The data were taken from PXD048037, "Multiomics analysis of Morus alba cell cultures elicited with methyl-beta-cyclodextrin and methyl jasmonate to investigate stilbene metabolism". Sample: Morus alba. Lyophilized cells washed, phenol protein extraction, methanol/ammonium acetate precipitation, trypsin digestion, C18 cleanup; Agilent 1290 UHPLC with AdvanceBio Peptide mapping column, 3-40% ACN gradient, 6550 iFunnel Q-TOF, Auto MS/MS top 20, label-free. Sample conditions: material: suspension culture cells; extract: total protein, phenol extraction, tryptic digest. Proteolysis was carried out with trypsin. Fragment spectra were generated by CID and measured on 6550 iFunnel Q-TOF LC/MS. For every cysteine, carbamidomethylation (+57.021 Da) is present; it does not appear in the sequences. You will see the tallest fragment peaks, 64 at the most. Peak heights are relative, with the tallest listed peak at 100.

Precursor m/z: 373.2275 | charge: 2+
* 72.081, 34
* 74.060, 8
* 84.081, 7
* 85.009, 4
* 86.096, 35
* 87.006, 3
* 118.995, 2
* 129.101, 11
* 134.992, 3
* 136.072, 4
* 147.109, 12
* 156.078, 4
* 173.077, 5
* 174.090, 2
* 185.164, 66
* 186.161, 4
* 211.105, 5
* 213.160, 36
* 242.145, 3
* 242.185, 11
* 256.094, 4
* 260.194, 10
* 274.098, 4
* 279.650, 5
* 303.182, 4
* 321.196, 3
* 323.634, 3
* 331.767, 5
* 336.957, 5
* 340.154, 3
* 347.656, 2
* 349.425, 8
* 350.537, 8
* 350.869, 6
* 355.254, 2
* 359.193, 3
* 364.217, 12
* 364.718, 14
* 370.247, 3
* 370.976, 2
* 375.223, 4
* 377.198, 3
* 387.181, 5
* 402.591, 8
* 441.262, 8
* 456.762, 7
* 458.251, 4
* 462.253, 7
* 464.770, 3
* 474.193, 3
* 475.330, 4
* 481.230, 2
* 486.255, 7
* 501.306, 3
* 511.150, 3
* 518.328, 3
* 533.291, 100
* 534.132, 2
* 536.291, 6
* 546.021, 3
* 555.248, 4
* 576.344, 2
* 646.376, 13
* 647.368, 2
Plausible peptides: {"VIASDIK": "very likely"}
PTMs: none
Calculated monoisotopic mass: 744.4382 Da
Precursor mass error: +3.1 ppm
Bonds covered: 5 of 6
Source protein: Actin-related protein 4 (L484_003016, W9R529)
Protein positions: 215-221
Neutral mass: 744.440 Da
Marked peaks:
- 72.081: imm(V)
- 84.081: imm(K-17)
- 86.096: imm(L/I)
- 129.101: y1-18
- 185.164: a2
- 213.160: b2
- 242.185: y2-18
- 260.194: y2
- 364.217: parent-18^2
- 375.223: y3
- 462.253: y4
- 486.255: b5
- 533.291: y5
- 646.376: y6